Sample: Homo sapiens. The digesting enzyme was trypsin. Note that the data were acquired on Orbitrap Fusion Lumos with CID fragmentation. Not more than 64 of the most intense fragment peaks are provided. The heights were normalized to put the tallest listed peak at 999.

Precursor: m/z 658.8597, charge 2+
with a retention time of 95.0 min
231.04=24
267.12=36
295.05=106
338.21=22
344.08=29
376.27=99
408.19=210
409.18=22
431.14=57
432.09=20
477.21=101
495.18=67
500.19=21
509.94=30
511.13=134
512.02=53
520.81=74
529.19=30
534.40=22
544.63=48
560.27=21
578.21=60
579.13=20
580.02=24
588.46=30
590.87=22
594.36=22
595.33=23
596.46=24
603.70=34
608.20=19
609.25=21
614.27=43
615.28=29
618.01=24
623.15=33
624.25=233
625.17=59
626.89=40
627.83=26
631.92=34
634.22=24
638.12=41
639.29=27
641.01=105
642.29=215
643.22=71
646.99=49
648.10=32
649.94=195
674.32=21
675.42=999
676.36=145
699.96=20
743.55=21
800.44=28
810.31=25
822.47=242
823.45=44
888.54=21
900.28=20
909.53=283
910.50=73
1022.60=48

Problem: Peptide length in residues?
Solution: Peptide length = 9 residues.

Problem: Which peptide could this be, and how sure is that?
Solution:
  M[Oxidation]FLSFPTTK[TMT6plex] [99%]

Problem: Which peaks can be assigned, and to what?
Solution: y4 = 675.42, y6 = 909.53, y5 = 822.47, b5 = 642.29, b3 = 408.19, b4-H2O = 477.21, y1 = 376.27, y7 = 1022.60, a2 = 267.12, y4(2+) = 338.21

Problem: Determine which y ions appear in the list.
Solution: y1, y4, y5, y6 and y7.

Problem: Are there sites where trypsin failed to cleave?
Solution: It has none.

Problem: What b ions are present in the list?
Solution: b3 and b5.

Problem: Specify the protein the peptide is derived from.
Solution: Hemoglobin subunit alpha (HBA1, P69905), residues 33 to 41; it is shared, with other genes numbering 1.